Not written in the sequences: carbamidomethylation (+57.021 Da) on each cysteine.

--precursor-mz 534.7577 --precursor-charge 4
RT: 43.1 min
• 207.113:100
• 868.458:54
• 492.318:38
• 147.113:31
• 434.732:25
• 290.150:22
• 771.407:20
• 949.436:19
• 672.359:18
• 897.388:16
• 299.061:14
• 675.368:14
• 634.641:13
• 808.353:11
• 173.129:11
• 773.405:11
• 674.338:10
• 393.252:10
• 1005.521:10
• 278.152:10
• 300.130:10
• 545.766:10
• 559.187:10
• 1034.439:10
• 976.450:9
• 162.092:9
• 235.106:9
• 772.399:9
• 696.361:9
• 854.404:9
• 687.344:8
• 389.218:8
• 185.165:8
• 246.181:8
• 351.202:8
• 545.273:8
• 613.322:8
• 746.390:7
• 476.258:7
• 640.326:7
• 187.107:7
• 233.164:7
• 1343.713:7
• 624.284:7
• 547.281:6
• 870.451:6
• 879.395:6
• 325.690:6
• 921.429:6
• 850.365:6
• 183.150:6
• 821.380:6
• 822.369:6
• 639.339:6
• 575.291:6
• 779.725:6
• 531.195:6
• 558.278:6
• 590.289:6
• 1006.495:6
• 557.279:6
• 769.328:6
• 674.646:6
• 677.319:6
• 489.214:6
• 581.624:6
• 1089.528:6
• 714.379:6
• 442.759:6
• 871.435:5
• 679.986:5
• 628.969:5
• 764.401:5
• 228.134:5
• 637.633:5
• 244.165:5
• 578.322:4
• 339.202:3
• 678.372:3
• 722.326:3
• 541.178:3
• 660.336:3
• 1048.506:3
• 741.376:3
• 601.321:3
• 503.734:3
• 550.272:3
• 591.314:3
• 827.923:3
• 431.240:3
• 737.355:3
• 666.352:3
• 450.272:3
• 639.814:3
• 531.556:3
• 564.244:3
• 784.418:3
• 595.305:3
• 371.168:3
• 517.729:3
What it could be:
#1 SFCSSSHPIQHPGTYVGFK (99%)
Calculated monoisotopic mass: 2134.9895 Da
Intensity explained: 35%
Backbone bonds with an ion: 11 of 18
Observed mass: 2135.002 Da
Order not shown by the fragments: S1-F2, S5-H7, P8-Q10, T14-Y15, G17-F18
Peaks accounted for: 147.113 is y1, 207.113 is a2, 235.106 is b2, 339.202 is int. PIQ, 351.202 is y3, 434.732 is y8^2, 450.272 is y4, 558.278 is y10-H2O^2, 634.641 is y17^3, 672.359 is y12^2, 714.379 is y6, 771.407 is y7, 827.923 is y15^2, 868.458 is y8, 871.435 is y16^2, 1005.521 is y9, 1343.713 is y12

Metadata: Sample organism: Homo sapiens. Sample conditions: strain: U2OS; treatment: hydroxyurea; time: 24 h; extract: His10-SUMO-2 conjugate purification (denaturing). Protease: trypsin. The fragments were produced by HCD.